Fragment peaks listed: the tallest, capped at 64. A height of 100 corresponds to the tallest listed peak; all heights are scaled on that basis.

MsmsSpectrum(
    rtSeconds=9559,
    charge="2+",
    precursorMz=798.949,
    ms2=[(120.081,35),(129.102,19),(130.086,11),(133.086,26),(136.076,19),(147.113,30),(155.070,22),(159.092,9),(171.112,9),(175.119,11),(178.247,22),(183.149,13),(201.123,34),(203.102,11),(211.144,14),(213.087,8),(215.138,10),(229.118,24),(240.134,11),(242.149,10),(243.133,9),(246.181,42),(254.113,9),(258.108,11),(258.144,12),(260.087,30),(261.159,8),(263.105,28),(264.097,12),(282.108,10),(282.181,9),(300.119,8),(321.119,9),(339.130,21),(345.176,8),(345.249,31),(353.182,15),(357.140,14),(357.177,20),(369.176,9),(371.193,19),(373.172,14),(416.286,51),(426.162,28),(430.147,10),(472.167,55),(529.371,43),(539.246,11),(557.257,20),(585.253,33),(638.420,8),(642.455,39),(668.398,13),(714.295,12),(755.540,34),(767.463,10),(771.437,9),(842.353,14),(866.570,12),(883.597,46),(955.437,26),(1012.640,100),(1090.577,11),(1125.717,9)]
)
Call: ETSGN(-nh3)LEQLLLAVVK (confidence 0.75)
Measured neutral mass: 1595.883 Da
Explained peaks: 1012.640 y9+; 472.167 b5+; 416.286 y4+; 883.597 y8+; 529.371 y5+; 246.181 y2+; 642.455 y6+; 755.540 y7+; 585.253 b6+; 345.249 y3+; 147.113 y1+; 955.437 b9+; 557.257 a6+; 371.193 int(LEQ); 129.102 y1-H2O+; 353.182 int(LEQ-H2O); 842.353 b8+; 357.140 b4-H2O+; 714.295 b7+; 866.570 y8-NH3+; 203.102 a2+; 130.086 y1-NH3+; 258.108 int(EQ); 215.138 int(LE-CO); 242.149 int(QL); 171.112 int(AV); 243.133 int(LE); 1125.717 y10+; 213.087 b2-H2O+; 300.119 b3-H2O+

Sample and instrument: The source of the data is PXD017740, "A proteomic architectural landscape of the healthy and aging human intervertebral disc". Species sampled: Homo sapiens. Experimental condition: material: intervertebral disc; extract: 4M guanidine hydrochloride extract, tryptic peptides; fraction: high pH reversed-phase fraction 2. Digestion: trypsin. Acquired on Orbitrap Fusion Lumos with HCD.